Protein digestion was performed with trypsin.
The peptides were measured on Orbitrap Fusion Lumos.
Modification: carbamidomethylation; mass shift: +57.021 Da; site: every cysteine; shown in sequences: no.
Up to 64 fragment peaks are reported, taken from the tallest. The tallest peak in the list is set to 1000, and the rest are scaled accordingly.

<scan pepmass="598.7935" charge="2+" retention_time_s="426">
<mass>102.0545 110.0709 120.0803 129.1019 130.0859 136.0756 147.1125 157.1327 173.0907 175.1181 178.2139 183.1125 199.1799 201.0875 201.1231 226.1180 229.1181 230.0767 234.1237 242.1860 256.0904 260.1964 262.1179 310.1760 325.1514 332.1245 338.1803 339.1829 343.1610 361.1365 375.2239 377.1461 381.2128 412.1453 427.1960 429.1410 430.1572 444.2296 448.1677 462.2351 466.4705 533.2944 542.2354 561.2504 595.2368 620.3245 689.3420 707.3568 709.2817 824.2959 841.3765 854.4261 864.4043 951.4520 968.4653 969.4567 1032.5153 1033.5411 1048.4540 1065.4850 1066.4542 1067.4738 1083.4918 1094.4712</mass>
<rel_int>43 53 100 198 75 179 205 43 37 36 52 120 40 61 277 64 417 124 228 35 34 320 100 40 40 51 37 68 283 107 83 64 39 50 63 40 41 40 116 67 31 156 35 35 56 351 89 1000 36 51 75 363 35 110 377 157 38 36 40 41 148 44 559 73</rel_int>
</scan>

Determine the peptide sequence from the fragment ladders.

Converting the precursor at m/z 598.7935 (2+) to neutral mass gives 1195.572 Da.

y ladder, starting at 19.018 for water plus a proton, read from the C-terminus:
y1 147.1125: +128.0947 = K
y2 260.1964: +113.0839 = L/I
y3 375.2239: +115.0275 = D
y5 533.2944: +158.0705 = a gap that could be A + S, or G + T
y6 620.3245: +87.0301 = S
y7 707.3568: +87.0323 = S
y8 854.4261: +147.0693 = F
y9 968.4653: +114.0392 = N
y10 1083.4918: +115.0265 = D
Gap between the last y ion and the whole peptide (MH+): 113.09 = L/I

b-ion series, N-terminus onward, starting at 1.007 (a proton):
b2 229.1181: +228.1108 = a gap that could be D + L/I, or E + V, or M + P
b3 343.1610: +114.0429 = N

Result: LDNFSS[gap 158.0705]DLK, incomplete where a mass is shown. I and L are not distinguished.

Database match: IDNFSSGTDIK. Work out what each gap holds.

GT accounts for the 158.0705 gap (calc. 158.069).
Calculated mass 1195.572 Da; observed 1195.572 Da.

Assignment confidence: 0.99
Fragment ions: {"y1": 147.1125, "y2": 260.1964, "y3": 375.2239, "y5": 533.2944, "y6": 620.3245, "y7": 707.3568, "y8": 854.4261, "y9": 968.4653, "y10": 1083.4918, "b2": 229.1181, "b3": 343.1610, "y1-H2O": 129.1019, "y1-NH3": 130.0859, "y2-H2O": 242.1860, "y7-H2O": 689.3420, "y10-H2O": 1065.4850, "b3-H2O": 325.1514, "a2": 201.1231, "int DN": 230.0767, "int NF-CO": 234.1237, "int NF": 262.1179, "int SGTD": 361.1365, "int DNF": 377.1461, "Imm-F": 120.0803}